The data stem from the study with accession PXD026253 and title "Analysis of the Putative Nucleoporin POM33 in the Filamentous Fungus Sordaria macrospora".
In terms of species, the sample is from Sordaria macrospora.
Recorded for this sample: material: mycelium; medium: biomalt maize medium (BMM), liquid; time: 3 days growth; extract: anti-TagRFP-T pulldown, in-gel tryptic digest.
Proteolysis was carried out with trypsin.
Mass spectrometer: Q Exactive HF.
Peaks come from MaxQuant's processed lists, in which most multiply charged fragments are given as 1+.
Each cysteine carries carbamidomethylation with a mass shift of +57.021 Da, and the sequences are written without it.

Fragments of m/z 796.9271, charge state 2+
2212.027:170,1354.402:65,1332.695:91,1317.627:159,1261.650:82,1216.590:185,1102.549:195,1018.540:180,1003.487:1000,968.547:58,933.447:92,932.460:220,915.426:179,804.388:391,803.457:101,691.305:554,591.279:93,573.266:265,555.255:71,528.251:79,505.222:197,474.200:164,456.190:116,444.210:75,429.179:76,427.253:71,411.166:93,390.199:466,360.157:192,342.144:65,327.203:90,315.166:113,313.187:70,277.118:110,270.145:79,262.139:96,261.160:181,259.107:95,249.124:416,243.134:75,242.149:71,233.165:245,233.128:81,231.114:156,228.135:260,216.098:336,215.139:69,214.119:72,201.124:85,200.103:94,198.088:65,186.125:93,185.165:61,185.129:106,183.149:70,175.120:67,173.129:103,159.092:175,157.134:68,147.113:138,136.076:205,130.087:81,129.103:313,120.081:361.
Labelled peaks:
- 120.081: immonium F
- 129.103: y1-H2O
- 233.165: a2
- 261.160: b2
- 1018.540: y9
- 159.092: immonium W
- 147.113: y1
- 803.457: y7
- 1332.695: y12
- 1261.650: y11
- 130.087: y1-NH3
Call: FLAGWNTTLNTNLK, 0.90
PTMs: none | Molecular formula: C73H113N19O21 | Precursor error: +2.4 ppm | Source protein: BAR domain-containing protein (SMACR_12585, A0A8S9A0N5) | Location: 181-194 | Taxon: Sordaria macrospora